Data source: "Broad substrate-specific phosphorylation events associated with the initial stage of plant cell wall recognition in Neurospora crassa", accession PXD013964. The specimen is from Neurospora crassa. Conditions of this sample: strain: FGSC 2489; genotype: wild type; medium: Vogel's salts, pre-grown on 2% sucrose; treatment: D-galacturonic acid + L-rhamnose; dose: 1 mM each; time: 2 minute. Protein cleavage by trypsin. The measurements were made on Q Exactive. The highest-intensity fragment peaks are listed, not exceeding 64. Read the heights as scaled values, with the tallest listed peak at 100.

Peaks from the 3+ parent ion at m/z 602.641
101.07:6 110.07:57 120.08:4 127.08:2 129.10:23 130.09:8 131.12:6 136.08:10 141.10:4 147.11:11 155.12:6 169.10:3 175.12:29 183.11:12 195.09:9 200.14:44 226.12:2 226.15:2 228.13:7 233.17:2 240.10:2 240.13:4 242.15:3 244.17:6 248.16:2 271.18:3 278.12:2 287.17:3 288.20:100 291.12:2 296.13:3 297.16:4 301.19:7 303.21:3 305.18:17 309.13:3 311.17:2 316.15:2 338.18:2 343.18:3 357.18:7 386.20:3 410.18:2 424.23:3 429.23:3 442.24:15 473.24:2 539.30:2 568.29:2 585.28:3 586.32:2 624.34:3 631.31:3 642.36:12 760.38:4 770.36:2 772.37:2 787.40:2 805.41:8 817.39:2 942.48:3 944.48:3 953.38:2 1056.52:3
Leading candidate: NLNGHTINHYSIHGTK
Confidence in the match: 0.99
Runners-up: -
Modifications: none
Chemical formula: C78H120N26O24
Bonds covered: 9 of 15
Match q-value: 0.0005
Protein match: Methionine aminopeptidase 2 (B7H23.090, Q7S7L7)
Location: 286-301
Taxon: Neurospora crassa
Order not shown by the fragments: N1-L2, N3-I7, S11-I12
Peak assignments: 147.11 is y(1), 248.16 is y(2), 305.18 is y(3), 442.24 is y(4), 642.36 is y(6), 805.41 is y(7), 942.48 is y(8), 1056.52 is y(9), 228.13 is b(2), 129.10 is y(1)-H2O, 130.09 is y(1)-NH3, 287.17 is y(3)-H2O, 424.23 is y(4)-H2O, 624.34 is y(6)-H2O, 787.40 is y(7)-H2O, 200.14 is a(2), 195.09 is GH internal, 278.12 is GHT-H2O internal, 296.13 is GHT internal, 309.13 is NGH internal, 338.18 is SIH internal, 410.18 is NGHT internal, 110.07 is immonium H, 136.08 is immonium Y